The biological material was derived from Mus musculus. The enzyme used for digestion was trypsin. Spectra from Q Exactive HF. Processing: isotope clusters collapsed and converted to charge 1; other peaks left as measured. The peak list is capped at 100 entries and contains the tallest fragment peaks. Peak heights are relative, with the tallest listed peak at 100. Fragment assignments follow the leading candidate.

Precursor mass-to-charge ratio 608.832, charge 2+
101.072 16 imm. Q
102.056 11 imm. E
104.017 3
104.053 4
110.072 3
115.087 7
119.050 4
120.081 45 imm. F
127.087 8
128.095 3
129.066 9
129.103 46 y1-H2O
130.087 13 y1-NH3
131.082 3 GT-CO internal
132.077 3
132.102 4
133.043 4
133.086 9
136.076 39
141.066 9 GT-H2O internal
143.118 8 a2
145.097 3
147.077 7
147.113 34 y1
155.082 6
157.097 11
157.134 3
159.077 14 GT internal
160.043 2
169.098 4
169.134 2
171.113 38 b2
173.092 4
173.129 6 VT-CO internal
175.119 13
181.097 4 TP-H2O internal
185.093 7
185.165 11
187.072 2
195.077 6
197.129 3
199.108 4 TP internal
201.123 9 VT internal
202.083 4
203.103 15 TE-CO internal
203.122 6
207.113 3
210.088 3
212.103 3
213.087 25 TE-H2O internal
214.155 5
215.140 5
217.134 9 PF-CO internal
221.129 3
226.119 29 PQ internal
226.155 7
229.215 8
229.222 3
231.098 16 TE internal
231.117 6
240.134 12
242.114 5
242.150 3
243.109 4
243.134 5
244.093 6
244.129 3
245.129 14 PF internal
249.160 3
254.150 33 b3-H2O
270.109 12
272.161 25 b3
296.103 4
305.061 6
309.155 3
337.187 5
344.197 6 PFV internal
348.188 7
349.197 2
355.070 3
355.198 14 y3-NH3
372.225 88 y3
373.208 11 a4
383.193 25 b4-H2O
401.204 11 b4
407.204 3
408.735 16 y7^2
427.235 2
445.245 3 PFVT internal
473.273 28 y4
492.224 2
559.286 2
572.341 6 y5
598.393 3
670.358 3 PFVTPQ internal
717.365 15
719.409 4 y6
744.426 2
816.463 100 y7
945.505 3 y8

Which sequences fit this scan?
{"LGTEPFVTPQK": "99%"}

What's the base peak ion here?
Assignment for m/z 816.463: y7, i.e. the last 7 residues (PFVTPQK), charge 1+.